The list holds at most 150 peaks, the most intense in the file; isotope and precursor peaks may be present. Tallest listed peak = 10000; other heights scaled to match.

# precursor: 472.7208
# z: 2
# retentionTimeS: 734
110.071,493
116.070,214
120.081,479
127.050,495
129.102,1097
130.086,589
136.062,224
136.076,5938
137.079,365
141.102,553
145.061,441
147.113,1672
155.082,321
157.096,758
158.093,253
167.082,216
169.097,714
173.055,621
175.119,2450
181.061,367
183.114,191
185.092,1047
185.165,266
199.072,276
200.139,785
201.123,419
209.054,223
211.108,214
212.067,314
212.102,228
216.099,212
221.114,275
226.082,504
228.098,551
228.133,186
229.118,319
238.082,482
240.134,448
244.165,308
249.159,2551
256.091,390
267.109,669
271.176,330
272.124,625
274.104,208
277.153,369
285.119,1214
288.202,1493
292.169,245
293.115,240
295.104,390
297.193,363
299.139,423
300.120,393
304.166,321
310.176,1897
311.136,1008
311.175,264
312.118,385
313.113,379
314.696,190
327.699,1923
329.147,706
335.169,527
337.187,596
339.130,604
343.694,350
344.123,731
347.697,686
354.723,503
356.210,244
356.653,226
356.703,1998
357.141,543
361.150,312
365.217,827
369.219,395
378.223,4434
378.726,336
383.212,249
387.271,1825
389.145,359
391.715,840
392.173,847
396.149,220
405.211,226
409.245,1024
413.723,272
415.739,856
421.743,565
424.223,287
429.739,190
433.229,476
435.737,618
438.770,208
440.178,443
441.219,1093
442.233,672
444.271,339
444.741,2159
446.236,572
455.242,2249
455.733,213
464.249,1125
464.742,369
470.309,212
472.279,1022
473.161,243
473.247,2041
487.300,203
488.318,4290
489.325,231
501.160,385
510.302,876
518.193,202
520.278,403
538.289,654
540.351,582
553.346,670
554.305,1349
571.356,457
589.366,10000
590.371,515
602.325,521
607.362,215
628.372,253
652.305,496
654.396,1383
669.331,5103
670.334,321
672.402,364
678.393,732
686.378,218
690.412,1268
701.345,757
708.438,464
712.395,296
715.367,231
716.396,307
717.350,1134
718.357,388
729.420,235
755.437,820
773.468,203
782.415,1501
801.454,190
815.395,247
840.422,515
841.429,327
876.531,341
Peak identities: 147.113 -> y1+ +K; 310.176 -> y2+ +Y; 409.245 -> y3+ +V; 538.289 -> y4+ +E; 701.345 -> y5+ +Y; 815.395 -> y6+ +N; 129.102 -> y1-H2O+; 130.086 -> y1-NH3+; 520.278 -> y4-H2O+; 226.082 -> b2-H2O+; 389.145 -> b3-H2O+; 518.193 -> b4-H2O+; 216.099 -> a2+; 136.076 -> Y immonium; 137.079 -> Y immonium isotope
Ranking:
- ENYEVYK, probability 0.90
Monoisotopic mass: 943.4287 Da; Mass error: -1.8 ppm; Protein: DnaJ homolog subfamily C member 25 (Dnajc25, Q5BJW9); Residues: 314-320; Taxon: Rattus norvegicus; Neutral mass: 943.427 Da
Probably mixed in: KPAAAAPAPAPAPAPAPAKPK, 4+, precursor 473.28. Ions: 244.165 -> y2+; 297.193 -> b3+; 510.302 -> b6+; 540.351 -> y5+; 678.393 -> b8+; 708.438 -> y7+; 876.531 -> y9+

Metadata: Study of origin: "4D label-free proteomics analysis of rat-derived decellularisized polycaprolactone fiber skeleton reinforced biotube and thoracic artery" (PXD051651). Organism(s): Rattus norvegicus. Sample details: material: decellularized polycaprolactone fiber reinforced biotube. Cleavage enzyme: trypsin. Spectra were acquired by HCD fragmentation; the instrument was Orbitrap Fusion.